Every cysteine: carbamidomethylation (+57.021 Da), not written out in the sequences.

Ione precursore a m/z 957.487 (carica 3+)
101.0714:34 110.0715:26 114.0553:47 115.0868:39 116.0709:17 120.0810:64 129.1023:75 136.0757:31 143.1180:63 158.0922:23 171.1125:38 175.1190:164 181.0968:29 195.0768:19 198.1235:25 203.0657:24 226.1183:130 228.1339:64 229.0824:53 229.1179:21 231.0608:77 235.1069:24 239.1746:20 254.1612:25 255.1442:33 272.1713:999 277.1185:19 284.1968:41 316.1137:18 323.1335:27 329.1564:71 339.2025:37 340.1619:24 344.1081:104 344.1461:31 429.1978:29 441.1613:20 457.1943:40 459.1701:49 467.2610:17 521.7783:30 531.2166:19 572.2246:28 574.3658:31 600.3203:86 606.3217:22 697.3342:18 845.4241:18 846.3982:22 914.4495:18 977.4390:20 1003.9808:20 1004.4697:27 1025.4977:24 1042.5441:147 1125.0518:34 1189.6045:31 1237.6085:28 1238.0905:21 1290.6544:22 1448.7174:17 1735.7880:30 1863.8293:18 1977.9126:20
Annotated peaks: 175.1190: y1, 272.1713: y2, 600.3203: y5, 1448.7174: y13, 1003.9808: y19++, 171.1125: b2, 284.1968: b3, 158.0922: y1-NH3, 254.1612: y2-H2O, 255.1442: y2-NH3, 697.3342: y6-H2O, 606.3217: b6-NH3, 143.1180: a2, 198.1235: internal PQ-CO, 203.0657: internal SN(+0.98), 226.1183: internal PQ, 228.1339: internal IN, 329.1564: internal N(+0.98)GR, 339.2025: internal PQL, 340.1619: internal NPQ, 467.2610: internal PQLQ, 101.0714: imm. Q
Suggested sequence: GLINPQLQGTASNQTVMTTISN(+0.98)GRDPR, more likely than not
Measured neutral mass: 2869.439 Da

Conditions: Source organism: Homo sapiens. Nuclear protein extraction from stimulated PBMCs, tryptic digestion, LC-MS/MS on a Q Exactive high-resolution mass spectrometer. Experimental condition: material: peripheral blood mononuclear cells; treatment: inflammatory stimulation; extract: nuclear proteins; method: Q Exactive LC-MS/MS. Proteins were proteolysed with trypsin. The peptide ions were fragmented by HCD.